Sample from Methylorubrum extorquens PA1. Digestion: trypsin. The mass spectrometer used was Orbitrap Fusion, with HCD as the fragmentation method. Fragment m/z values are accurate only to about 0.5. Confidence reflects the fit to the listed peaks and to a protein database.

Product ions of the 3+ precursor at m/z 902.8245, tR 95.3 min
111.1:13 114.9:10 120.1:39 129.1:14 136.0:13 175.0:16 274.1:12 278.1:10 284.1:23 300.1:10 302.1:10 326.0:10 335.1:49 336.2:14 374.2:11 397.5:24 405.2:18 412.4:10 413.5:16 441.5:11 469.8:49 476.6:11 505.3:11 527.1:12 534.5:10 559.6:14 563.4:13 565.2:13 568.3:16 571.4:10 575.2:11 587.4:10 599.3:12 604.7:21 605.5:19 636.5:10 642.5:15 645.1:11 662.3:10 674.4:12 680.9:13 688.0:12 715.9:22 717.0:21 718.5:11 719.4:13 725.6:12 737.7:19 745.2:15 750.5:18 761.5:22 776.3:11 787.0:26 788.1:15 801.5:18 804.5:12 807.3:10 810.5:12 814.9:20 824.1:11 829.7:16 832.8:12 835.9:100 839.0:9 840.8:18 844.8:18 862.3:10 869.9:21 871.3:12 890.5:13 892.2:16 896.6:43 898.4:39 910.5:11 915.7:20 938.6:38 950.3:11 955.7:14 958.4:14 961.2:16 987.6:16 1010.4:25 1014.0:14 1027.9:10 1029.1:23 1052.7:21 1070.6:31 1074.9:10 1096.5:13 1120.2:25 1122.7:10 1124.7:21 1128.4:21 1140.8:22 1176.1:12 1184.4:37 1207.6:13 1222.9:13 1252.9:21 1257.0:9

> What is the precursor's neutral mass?
Using (m/z − 1.00728) × 3, the mass is 2705.452 Da.

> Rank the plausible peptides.
TTHEVLNELGIKDDLLEVAVQLEK [high, 98%]

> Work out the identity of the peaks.
915.7,y8
750.5,y13 2+
807.3,y14 2+
892.2,y16 2+
1070.6,y19 2+
1184.4,y21 2+
1252.9,y22 2+
568.3,b5
1207.6,b11
896.6,b16 2+
961.2,b17 2+
129.1,y1-H2O
898.4,y8-NH3
1124.7,y10-NH3
175.0,a2
835.9,y15 2+ or y22 3+

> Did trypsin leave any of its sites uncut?
Uncut after K12; total 1.